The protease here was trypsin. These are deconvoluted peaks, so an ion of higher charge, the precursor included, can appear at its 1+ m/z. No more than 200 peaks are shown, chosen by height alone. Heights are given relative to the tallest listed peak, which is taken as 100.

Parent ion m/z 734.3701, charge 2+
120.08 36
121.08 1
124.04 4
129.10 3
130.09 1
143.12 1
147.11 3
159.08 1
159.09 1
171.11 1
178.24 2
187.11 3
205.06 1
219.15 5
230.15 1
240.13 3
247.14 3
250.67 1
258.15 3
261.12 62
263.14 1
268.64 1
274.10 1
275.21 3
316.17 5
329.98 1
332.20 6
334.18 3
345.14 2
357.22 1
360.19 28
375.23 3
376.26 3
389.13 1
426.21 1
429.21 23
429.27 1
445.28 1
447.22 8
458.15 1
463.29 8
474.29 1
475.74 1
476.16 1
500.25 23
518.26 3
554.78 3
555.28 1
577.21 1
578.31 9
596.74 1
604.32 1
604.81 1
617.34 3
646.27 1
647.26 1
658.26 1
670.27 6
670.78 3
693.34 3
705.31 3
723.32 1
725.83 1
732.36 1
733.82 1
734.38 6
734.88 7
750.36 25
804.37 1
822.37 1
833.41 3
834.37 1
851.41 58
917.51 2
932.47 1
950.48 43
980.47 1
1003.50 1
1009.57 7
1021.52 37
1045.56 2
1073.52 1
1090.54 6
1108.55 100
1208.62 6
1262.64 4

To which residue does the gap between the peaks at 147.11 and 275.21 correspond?
The residue matching the gap of 128.10 is lysine (K), residue mass 128.09.

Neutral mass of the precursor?
It comes to 1466.726 Da, via (m/z − 1.00728) × 2.

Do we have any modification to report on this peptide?
The answer is yes: acetylation on the N-terminus.

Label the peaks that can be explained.
147.11 = y1 | 275.21 = y2 | 376.26 = y3 | 463.29 = y4 | 578.31 = y5 | 693.34 = y6 | 750.36 = y7 | 851.41 = y8 | 426.21 = y8^2 | 950.48 = y9 | 475.74 = y9^2 | 1021.52 = y10 | 1108.55 = y11 | 554.78 = y11^2 | 604.32 = y12^2 | 261.12 = b2 | 360.19 = b3 | 447.22 = b4 | 518.26 = b5 | 617.34 = b6 | 129.10 = y1-18 | 130.09 = y1-17 | 445.28 = y4-18 | 833.41 = y8-18 | 932.47 = y9-18 | 1003.50 = y10-18 | 1090.54 = y11-18 | 429.21 = b4-18 | 500.25 = b5-18 | 332.20 = a3 | 143.12 = AV-28 internal | 159.08 = SA internal | 171.11 = AV internal | 187.11 = VS internal | 219.15 = FV-28 internal | 230.15 = TK internal | 240.13 = VSA-18 internal | 247.14 = FV internal | 258.15 = VSA internal | 274.10 = TGD internal | 316.17 = FVS-18 internal | 334.18 = FVS internal | 357.22 = VSAV internal | 389.13 = TGDD internal | 120.08 = imm. F | 121.08 = imm. F+i

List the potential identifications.
[+42.0106]-AFVSAVTGDDSTKK
Confidence: secure

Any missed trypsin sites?
1 in total, after K13.

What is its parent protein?
Protein MON2 homolog (LOC118280684, A0A9R0DYX7, Spodoptera frugiperda), residues 2 to 15 (shared; other genes: 2).